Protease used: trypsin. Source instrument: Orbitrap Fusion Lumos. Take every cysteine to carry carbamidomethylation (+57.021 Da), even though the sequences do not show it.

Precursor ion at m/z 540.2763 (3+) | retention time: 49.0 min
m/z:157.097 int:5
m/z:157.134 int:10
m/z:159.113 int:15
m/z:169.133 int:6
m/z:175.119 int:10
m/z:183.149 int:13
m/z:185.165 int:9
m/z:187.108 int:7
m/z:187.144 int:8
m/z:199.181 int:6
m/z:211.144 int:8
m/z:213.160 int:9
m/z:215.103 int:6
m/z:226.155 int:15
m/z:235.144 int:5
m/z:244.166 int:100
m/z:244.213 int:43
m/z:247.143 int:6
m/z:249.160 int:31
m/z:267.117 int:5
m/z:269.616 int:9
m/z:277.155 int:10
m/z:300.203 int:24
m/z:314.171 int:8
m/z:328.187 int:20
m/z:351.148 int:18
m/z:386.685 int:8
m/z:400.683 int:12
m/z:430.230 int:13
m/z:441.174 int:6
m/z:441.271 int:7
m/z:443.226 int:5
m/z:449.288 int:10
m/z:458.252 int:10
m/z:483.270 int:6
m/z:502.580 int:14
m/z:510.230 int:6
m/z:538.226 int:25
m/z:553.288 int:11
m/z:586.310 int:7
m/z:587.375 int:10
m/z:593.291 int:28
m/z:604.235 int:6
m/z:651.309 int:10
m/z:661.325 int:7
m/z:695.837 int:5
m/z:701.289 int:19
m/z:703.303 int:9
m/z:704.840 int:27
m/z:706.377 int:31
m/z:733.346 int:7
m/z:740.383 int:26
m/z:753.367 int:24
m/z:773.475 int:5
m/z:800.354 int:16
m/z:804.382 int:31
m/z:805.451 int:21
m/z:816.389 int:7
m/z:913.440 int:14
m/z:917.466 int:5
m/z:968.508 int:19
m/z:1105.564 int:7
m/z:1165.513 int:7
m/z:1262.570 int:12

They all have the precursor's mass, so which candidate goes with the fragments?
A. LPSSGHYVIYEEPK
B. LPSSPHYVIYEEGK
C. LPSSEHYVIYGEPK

(C)
The number of matched b and y ions is 6 for A, 4 for B and 15 for C.

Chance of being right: 99%
Assigned peaks: y2 (244.166) | y3++ (187.108) | y4 (430.230) | y5 (593.291) | y6 (706.377) | y7 (805.451) | y8 (968.508) | y9 (1105.564) | y9++ (553.288) | y11++ (661.325) | y12++ (704.840) | y13++ (753.367) | y13+++ (502.580) | b2 (211.144) | b6 (651.309) | b8 (913.440) | y2-H2O (226.155) | y12-H2O++ (695.837) | a2 (183.149) | internal SSEH (441.174) | internal PSSEH (538.226) | internal PSSEHY (701.289)